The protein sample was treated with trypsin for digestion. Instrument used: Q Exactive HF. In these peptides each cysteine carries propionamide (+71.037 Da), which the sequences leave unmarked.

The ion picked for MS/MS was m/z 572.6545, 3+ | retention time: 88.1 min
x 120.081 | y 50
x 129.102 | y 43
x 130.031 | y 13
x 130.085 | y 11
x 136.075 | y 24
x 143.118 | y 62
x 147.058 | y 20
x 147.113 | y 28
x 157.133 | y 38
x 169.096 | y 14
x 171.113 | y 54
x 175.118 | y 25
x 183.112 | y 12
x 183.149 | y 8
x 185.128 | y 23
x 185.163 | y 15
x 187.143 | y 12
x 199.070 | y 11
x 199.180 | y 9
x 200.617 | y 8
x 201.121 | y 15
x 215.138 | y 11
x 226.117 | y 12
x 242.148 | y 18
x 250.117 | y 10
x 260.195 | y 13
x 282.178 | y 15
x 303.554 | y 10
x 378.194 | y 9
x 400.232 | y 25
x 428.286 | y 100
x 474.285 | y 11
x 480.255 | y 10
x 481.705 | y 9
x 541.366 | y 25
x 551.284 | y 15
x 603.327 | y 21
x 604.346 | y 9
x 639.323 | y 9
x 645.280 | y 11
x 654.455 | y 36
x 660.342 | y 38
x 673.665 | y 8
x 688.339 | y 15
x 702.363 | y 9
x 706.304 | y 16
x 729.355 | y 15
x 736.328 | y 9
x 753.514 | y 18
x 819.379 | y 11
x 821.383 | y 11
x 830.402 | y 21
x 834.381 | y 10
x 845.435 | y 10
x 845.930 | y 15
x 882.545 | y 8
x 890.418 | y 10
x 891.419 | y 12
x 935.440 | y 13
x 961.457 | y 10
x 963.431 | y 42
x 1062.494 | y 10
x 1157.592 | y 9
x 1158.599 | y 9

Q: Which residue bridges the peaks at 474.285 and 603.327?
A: A residue mass of 129.043, that of glutamate (E), matches the observed gap of 129.042.

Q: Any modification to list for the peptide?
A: None.

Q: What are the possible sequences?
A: RFGLEGCEVLIPALK
Estimated confidence: almost certain

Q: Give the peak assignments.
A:
120.081	imm F
129.102	y1-H2O
130.085	y1-NH3
147.113	y1
260.195	y2
282.178	int(IPA)
428.286	y4
474.285	b4
541.366	y5
603.327	b5
654.455	y6
660.342	b6
753.514	y7
834.381	b7
882.545	y8
935.440	a8
963.431	b8
1062.494	b9
1157.592	b10-H2O
1158.599	b10-H2O iso1

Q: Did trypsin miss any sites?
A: 1 found, after R1.

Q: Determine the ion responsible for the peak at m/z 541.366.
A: That's y5 at m/z 541.366, in other words the last 5 residues (IPALK), charge 1+.

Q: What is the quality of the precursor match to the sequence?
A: The computed m/z is 572.6553; the error is therefore -1.4 ppm.

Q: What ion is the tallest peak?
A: It is y4 at m/z 428.286: the last 4 residues (PALK), charge 1+.